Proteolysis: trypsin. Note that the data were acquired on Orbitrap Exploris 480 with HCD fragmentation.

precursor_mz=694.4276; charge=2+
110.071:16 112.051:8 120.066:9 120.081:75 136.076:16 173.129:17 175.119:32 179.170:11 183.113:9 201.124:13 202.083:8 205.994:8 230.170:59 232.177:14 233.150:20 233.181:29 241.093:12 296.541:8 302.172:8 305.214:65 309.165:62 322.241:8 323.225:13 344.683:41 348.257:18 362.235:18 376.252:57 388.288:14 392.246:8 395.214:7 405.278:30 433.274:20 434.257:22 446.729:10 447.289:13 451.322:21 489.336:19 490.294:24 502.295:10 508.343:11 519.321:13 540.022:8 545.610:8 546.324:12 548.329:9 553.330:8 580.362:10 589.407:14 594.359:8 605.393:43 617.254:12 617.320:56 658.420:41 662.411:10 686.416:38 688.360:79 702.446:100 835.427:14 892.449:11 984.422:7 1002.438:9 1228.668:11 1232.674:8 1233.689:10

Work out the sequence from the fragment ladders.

Charge 2+ and m/z 694.4276 put the neutral mass of the precursor at 1386.841 Da.

y ladder as read from the C-terminus, with water plus a proton (19.018) as the base:
y1 451.322: +432.304 = K(+304.21)
y2 508.343: +57.021 = G
y3 605.393: +97.050 = P
y4 702.446: +97.053 = P
Remainder from the last y ion to MH+: 685.40 = residues not identified by this step

b ladder from the N-terminus, baseline proton = 1.007:
b1 362.235: +361.228 = G with the terminal +304.21
b2 433.274: +71.039 = A
b3 490.294: +57.020 = G
b5 686.416: +196.122 = possibly P + V (order not shown)

Sequence with mass gaps: [TMTpro]-GAG[196.122]PPGK[TMTpro].

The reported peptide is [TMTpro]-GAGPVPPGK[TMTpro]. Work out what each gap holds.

Gap 196.122 -> PV (196.121)
Calculated mass 1386.848 Da; observed 1386.841 Da.

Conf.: high, 99%
Peaks accounted for: 305.214 = intact tag, 362.235 = b_1+, 405.278 = a_2+, 433.274 = b_2+, 451.322 = y_1+, 490.294 = b_3+, 508.343 = y_2+, 605.393 = y_3+, 658.420 = a_5+, 686.416 = b_5+, 702.446 = y_4+